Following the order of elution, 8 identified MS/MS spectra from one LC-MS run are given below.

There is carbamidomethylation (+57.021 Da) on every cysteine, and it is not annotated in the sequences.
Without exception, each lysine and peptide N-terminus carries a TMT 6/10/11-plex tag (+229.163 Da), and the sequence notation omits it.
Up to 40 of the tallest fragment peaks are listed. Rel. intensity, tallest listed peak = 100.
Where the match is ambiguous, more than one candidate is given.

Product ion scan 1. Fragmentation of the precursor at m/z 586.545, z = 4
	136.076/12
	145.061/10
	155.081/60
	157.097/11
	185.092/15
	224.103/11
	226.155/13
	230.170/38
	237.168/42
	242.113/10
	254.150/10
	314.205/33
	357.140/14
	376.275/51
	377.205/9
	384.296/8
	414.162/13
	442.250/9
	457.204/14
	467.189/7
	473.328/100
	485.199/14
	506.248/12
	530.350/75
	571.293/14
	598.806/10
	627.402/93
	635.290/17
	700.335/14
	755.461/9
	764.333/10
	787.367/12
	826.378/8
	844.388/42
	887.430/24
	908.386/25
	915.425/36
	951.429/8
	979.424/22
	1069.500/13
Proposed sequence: M(+15.99)EEESGAPGVPSGN(+0.98)GAPGPK (good, 90%)
PTMs: oxidation on M1 and deamidation on N14 | Theoretical neutral mass: 2342.1466 Da | Share of listed intensity explained: 90% | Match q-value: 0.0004 | Source protein: Heterogeneous nuclear ribonucleoprotein M (HNRNPM, P52272) | Observed mass: 2342.151 Da | Order not shown by the fragments: S5-G6, P8-N14, G15-A16
Fragment matches:
- 376.275: y1 +K
- 473.328: y2 +P
- 237.168: y2(2+)
- 530.350: y3 +G
- 627.402: y4 +P
- 314.205: y4(2+)
- 755.461: y6 +GA
- 377.205: b1 +M(+15.99)
- 506.248: b2 +E
- 635.290: b3 +E
- 764.333: b4 +E
- 908.386: b6 +SG
- 979.424: b7 +A
- 442.250: b2-CH4SO
- 571.293: b3-CH4SO
- 700.335: b4-CH4SO
- 787.367: b5-CH4SO
- 844.388: b6-CH4SO
- 915.425: b7-CH4SO
- 1069.500: b9-CH4SO
- 951.429: a7
- 145.061: int SG
- 155.081: int PG
- 157.097: int GV
- 185.092: int PS
- 224.103: int PSG-H2O
- 242.113: int PSG
- 254.150: int PGV
- 357.140: int PSGN(+0.98)
- 414.162: int PSGN(+0.98)G
- 485.199: int PSGN(+0.98)GA
- 230.170: cleaved tag

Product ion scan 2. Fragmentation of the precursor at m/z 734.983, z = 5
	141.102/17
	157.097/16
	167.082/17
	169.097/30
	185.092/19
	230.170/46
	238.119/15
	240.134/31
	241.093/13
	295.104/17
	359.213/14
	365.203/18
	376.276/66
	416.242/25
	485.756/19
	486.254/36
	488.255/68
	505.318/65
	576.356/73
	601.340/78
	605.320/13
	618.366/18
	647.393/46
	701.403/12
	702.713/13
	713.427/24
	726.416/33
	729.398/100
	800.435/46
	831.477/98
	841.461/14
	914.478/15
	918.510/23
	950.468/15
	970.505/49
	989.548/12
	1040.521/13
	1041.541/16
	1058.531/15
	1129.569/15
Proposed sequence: EELQANGSAPAADKEEPAAAGSGAASPSAAEK isolated at M+1 (good, 90%)
PTMs: only the fixed ones | Theoretical neutral mass: 3668.8738 Da | Share of listed intensity explained: 77% | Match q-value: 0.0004 | Source protein: Myristoylated alanine-rich C-kinase substrate (MARCKS, P29966) | Observed mass: 3669.879 Da (M+1 peak) | Order not shown by the fragments: G7-S8, P10-A24, P27-S28
Fragment matches:
- 376.276: y1 +K
- 505.318: y2 +E
- 576.356: y3 +A
- 647.393: y4 +A
- 831.477: y6 +PS
- 416.242: y6(2+)
- 918.510: y7 +S
- 989.548: y8 +A
- 359.213: b1 +E
- 488.255: b2 +E
- 601.340: b3 +L
- 729.398: b4 +Q
- 800.435: b5 +A
- 914.478: b6 +N
- 1058.531: b8 +GS
- 1129.569: b9 +A
- 1040.521: b8-H2O
- 701.403: a4
- 141.102: int AP-CO
- 157.097: int SP-CO
- 167.082: int SP-H2O
- 169.097: int AP
- 185.092: int SP
- 240.134: int APA
- 841.461: int PAADKE
- 230.170: cleaved tag

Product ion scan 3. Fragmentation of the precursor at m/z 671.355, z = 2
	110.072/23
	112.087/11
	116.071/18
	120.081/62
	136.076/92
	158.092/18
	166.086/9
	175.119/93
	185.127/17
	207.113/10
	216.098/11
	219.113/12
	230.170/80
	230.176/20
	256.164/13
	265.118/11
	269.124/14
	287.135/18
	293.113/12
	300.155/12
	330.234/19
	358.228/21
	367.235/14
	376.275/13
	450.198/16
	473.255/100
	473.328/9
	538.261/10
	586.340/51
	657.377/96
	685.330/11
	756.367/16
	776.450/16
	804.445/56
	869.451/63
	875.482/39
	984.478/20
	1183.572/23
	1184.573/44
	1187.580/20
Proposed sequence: QDIAFAYQ(+0.98)R (firm, 99%)
PTMs: deamidation on Q8 | Theoretical neutral mass: 1340.6928 Da | Share of listed intensity explained: 80% | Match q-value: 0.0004 | Source protein: Annexin A2 (ANXA2, P07355) | Observed mass: 1340.695 Da | Order not shown by the fragments: Y7-Q8
Fragment matches:
- 175.119: y1 +R
- 538.261: y4 +AYQ(+0.98)
- 685.330: y5 +F
- 756.367: y6 +A
- 869.451: y7 +I
- 984.478: y8 +D
- 358.228: b1 +Q
- 473.255: b2 +D
- 586.340: b3 +I
- 657.377: b4 +A
- 804.445: b5 +F
- 875.482: b6 +A
- 158.092: y1-NH3
- 287.135: y2-NH3
- 450.198: y3-NH3
- 330.234: a1
- 776.450: a5
- 185.127: int IA
- 219.113: int AF
- 265.118: int YQ(+0.98)-CO
- 293.113: int YQ(+0.98)
- 300.155: int DIA
- 112.087: imm(R-NH3)
- 120.081: imm(F)
- 136.076: imm(Y)
- 230.170: cleaved tag

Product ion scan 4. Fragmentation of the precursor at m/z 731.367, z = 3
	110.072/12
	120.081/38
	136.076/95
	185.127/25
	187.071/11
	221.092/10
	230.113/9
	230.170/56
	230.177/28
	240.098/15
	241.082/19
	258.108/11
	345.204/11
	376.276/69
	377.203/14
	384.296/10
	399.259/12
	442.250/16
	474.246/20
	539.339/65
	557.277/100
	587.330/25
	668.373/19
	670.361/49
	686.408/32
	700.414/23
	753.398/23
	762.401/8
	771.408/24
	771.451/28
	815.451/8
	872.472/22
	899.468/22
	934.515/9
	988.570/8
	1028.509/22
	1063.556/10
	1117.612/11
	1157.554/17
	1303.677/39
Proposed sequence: PDDITQEEYGEFYK (firm, 99%)
PTMs: only the fixed ones | Theoretical neutral mass: 2191.0727 Da | Share of listed intensity explained: 68% | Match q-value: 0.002 | Source protein: Heat shock protein HSP 90-beta (HSP90AB1, P08238) | Observed mass: 2191.079 Da | Order not shown by the fragments: P1-D2
Fragment matches:
- 376.276: y1 +K
- 539.339: y2 +Y
- 686.408: y3 +F
- 815.451: y4 +E
- 872.472: y5 +G
- 442.250: b2 +PD
- 557.277: b3 +D
- 670.361: b4 +I
- 771.408: b5 +T
- 899.468: b6 +Q
- 1028.509: b7 +E
- 1157.554: b8 +E
- 753.398: b5-H2O
- 187.071: int GE
- 221.092: int YG
- 230.113: int TQ
- 240.098: int QE-H2O
- 258.108: int QE
- 120.081: imm(F)
- 136.076: imm(Y)
- 230.170: cleaved tag

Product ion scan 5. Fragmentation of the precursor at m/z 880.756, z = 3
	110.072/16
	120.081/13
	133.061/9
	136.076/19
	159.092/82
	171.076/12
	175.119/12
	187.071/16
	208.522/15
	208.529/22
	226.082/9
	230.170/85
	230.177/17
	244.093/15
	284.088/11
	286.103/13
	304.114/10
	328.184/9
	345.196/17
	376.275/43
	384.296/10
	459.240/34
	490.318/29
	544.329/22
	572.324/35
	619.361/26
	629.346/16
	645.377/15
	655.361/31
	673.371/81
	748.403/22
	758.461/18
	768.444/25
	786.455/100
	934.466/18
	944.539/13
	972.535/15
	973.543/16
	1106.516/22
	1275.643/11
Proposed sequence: DNLTLWTSDMQGDGEEQ(+0.98)NK (good, 95%)
PTMs: deamidation on Q17 | Theoretical neutral mass: 2639.2427 Da | Share of listed intensity explained: 81% | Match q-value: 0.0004 | Source protein: 14-3-3 protein epsilon (YWHAE, P62258) | Observed mass: 2639.246 Da | Order not shown by the fragments: T7-D9, M10-Q11, G12-D13, G14-E15
Fragment matches:
- 376.275: y1 +K
- 490.318: y2 +N
- 619.361: y3 +Q(+0.98)
- 748.403: y4 +E
- 934.466: y6 +GE
- 1106.516: y8 +GD
- 345.196: b1 +D
- 459.240: b2 +N
- 572.324: b3 +L
- 673.371: b4 +T
- 786.455: b5 +L
- 972.535: b6 +W
- 1275.643: b9 +TSD
- 655.361: b4-H2O
- 768.444: b5-H2O
- 544.329: a3
- 645.377: a4
- 758.461: a5
- 944.539: a6
- 187.071: int GE
- 244.093: int Q(+0.98)N
- 286.103: int TSD-H2O
- 304.114: int TSD
- 159.092: imm(W)
- 230.170: cleaved tag
- 973.543: b6 iso1

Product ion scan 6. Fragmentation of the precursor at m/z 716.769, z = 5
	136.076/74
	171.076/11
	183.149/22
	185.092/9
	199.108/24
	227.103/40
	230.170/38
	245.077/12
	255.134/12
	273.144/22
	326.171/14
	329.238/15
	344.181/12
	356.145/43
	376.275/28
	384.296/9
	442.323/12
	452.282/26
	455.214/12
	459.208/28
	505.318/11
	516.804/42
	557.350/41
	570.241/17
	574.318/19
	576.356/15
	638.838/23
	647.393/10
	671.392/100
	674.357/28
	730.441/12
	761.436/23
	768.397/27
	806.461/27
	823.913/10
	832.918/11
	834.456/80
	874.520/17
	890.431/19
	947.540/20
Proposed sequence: VLDNYLTSPLPEEVDETSAEDEGVSQRK isolated at M+1 (firm, 99%)
PTMs: only the fixed ones | Theoretical neutral mass: 3577.8041 Da | Share of listed intensity explained: 80% | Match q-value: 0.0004 | Source protein: Chloride intracellular channel protein 1 (CLIC1, O00299) | Observed mass: 3578.809 Da (M+1 peak) | Order not shown by the fragments: T7-V14, T17-S18, G23-R27
Fragment matches:
- 376.275: y1 +K
- 452.282: y6(2+)
- 516.804: y7(2+) +E
- 574.318: y8(2+) +D
- 638.838: y9(2+) +E
- 674.357: y10(2+) +A
- 768.397: y12(2+) +TS
- 832.918: y13(2+) +E
- 890.431: y14(2+) +D
- 329.238: b1 +V
- 442.323: b2 +L
- 557.350: b3 +D
- 671.392: b4 +N
- 834.456: b5 +Y
- 947.540: b6 +L
- 730.441: y4-NH3
- 823.913: y13-H2O(2+)
- 806.461: a5
- 185.092: int SP
- 199.108: int PE-CO
- 227.103: int PE
- 245.077: int DE
- 356.145: int PEE
- 455.214: int PEEV
- 570.241: int PEEVD
- 136.076: imm(Y)
- 230.170: cleaved tag

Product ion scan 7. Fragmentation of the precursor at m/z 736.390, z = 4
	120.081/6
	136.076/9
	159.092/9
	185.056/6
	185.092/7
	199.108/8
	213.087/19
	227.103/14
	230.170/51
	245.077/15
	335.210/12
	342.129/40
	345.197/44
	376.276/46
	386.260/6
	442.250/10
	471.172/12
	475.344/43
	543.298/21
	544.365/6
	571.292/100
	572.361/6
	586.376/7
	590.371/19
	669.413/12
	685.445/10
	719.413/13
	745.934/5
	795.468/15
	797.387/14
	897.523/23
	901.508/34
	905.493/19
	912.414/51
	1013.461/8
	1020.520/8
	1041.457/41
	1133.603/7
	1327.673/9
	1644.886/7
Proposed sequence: DPEPEDEVPDVKLDWEDVK isolated at M+1 (firm, 99%)
PTMs: only the fixed ones | Theoretical neutral mass: 2940.5213 Da | Share of listed intensity explained: 92% | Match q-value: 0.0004 | Source protein: Small ribosomal subunit protein uS5m (MRPS5, P82675) | Observed mass: 2941.531 Da (M+1 peak) | Order not shown by the fragments: P4-E5, P9-D10
Fragment matches:
- 376.276: y1 +K
- 475.344: y2 +V
- 590.371: y3 +D
- 719.413: y4 +E
- 905.493: y5 +W
- 1020.520: y6 +D
- 1133.603: y7 +L
- 745.934: y8(2+) +K
- 795.468: y9(2+) +V
- 901.508: y11(2+) +PD
- 345.197: b1 +D
- 442.250: b2 +P
- 571.292: b3 +E
- 797.387: b5 +PE
- 912.414: b6 +D
- 1041.457: b7 +E
- 572.361: y3-H2O
- 543.298: a3
- 1013.461: a7
- 185.092: int PD-CO
- 199.108: int PE-CO
- 213.087: int PD
- 227.103: int PE
- 245.077: int ED
- 342.129: int PED
- 471.172: int EPED
- 586.376: int KLD
- 669.413: int PDVK
- 685.445: int DVKL
- 897.523: int PDVKLD
- 159.092: imm(W)
- 230.170: cleaved tag

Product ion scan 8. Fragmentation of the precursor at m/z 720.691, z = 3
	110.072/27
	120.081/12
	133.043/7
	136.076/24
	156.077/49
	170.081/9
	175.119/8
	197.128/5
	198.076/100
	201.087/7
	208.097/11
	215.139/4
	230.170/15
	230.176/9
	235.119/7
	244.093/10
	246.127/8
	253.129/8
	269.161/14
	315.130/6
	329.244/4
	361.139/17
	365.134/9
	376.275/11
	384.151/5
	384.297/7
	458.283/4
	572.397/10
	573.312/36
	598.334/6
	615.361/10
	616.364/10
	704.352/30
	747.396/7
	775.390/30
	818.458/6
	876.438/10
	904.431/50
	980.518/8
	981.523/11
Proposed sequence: VEDMAELTCLNEASVLH (firm, 99%)
PTMs: only the fixed ones | Theoretical neutral mass: 2159.0441 Da | Share of listed intensity explained: 47% | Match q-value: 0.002 | Observed mass: 2159.051 Da | Order not shown by the fragments: L7-V15
Fragment matches:
- 156.077: y1 +H
- 269.161: y2 +L
- 329.244: b1 +V
- 458.283: b2 +E
- 573.312: b3 +D
- 704.352: b4 +M
- 775.390: b5 +A
- 904.431: b6 +E
- 747.396: a5
- 876.438: a6
- 315.130: int NEA
- 110.072: imm(H)
- 133.043: imm(C(cam))
- 230.170: cleaved tag

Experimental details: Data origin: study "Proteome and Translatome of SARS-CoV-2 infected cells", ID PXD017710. The sample was sourced from Homo sapiens. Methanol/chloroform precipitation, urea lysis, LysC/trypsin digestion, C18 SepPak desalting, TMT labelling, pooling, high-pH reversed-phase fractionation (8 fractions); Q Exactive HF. Conditions of this sample: run type: fraction series; material: cells; fraction: 2. Proteolytic enzyme: trypsin. Instrument = Q Exactive HF; fragmentation = HCD.